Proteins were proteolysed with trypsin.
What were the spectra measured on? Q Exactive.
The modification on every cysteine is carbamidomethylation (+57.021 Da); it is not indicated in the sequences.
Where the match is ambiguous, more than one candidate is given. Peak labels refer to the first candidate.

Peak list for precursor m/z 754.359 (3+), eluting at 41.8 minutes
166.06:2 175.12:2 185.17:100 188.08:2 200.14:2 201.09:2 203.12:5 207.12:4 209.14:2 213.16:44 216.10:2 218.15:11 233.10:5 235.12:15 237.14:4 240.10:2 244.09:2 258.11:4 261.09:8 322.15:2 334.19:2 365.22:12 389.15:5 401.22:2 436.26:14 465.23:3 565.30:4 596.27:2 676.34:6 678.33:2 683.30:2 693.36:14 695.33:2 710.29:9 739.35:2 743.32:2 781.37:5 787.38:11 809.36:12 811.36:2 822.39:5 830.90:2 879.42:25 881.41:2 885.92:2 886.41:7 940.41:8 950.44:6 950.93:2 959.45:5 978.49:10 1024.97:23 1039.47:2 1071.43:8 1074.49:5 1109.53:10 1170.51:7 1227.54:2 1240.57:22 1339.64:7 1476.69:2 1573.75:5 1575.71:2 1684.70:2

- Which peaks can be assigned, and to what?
  - 218.15: y2
- 365.22: y3
- 436.26: y4
- 565.30: y5
- 693.36: y7
- 822.39: y8
- 879.42: y9
- 978.49: y10
- 1109.53: y11
- 1240.57: y12
- 1339.64: y13
- 1476.69: y14
- 1573.75: y15
- 787.38: y15++
- 830.90: y16++
- 959.45: y18++
- 1024.97: y19++
- 1074.49: y20++
- 213.16: b2
- 200.14: y2-H2O
- 885.92: y17-H2O++
- 886.41: y17-NH3++
- 950.44: y18-H2O++
- 950.93: y18-NH3++
- 185.17: a2
- 201.09: internal AE
- 207.12: internal PH-CO
- 209.14: internal HV-CO
- 216.10: internal QS
- 233.10: internal ME-CO
- 235.12: internal PH
- 237.14: internal HV
- 240.10: internal EQ-H2O
- 244.09: internal GEG
- 258.11: internal EQ
- 261.09: internal ME
- 322.15: internal SPH
- 334.19: internal PHV
- 389.15: internal MEQ
- 465.23: internal PHVM
- 596.27: internal PHVMM
- 695.33: internal PHVMMV

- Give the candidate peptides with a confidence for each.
  LVMEQSPHVMMVGEGAEAFAK
Match confidence: fairly confident